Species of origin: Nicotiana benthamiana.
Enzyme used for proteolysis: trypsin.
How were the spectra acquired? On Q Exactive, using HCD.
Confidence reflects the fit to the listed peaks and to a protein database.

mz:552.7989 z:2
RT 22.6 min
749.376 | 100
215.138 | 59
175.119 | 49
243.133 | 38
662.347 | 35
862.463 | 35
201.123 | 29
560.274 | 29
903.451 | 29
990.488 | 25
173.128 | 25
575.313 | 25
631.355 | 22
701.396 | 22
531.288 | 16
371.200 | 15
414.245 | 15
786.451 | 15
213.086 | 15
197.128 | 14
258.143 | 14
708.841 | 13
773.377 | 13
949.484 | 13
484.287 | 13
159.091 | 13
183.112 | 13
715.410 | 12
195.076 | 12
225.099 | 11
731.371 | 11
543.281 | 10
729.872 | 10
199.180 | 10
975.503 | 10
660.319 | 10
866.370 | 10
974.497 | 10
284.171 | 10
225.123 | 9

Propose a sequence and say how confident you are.
ELISSGTIER
Match confidence: 0.99

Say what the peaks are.
173.128 (internal IS-CO); 175.119 (y1); 183.112 (internal IS-H2O); 201.123 (internal IS); 215.138 (a2); 225.123 (b2-H2O); 243.133 (b2); 575.313 (y5); 662.347 (y6); 731.371 (y7-H2O); 749.376 (y7); 862.463 (y8)

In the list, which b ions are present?
b2.

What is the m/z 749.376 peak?
The ion y7 gives the peak at m/z 749.376; it corresponds to the last 7 residues (SSGTIER), charge 1+.

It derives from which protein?
Serine/threonine-protein phosphatase 6 regulatory subunit 3-like isoform X3 (LOC104241786, A0A1U7XVT9, Nicotiana sylvestris), residues 356 to 365 (shared; other genes: 6).

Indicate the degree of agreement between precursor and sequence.
The calculated m/z equals 552.7984; accordingly, the error equals +0.9 ppm.